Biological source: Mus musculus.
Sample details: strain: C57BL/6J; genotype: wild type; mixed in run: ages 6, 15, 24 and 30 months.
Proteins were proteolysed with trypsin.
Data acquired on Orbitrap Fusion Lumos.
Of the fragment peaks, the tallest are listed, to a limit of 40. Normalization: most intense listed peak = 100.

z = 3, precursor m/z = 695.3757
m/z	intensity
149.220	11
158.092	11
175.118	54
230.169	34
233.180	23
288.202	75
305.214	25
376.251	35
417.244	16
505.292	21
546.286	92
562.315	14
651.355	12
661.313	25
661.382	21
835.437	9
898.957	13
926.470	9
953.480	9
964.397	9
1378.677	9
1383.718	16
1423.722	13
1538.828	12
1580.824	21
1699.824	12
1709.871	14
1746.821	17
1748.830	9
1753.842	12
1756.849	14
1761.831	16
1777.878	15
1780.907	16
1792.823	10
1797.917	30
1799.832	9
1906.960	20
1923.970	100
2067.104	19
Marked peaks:
175.118 y1 +R
288.202 y2 +L
417.244 y3 +E
546.286 y4 +E
661.313 y5 +D
1423.722 y9
376.251 b1 +(+304.21)-A
505.292 b2 +E
562.315 b3 +G
661.382 b4 +V
1538.828 b9
898.957 b11++ +EE
158.092 y1-NH3
305.214 whole tag
Top candidate: (+304.21)-AEGVNSK(+304.21)EDEELR
P(correct): 99%
Modifications: a TMTpro tag on the N-terminus and a TMTpro tag on K7
Chemical formula: C75[13C]14H148N20[15N]4O32
Precursor error: +0.5 ppm
Share of listed intensity explained: 48%
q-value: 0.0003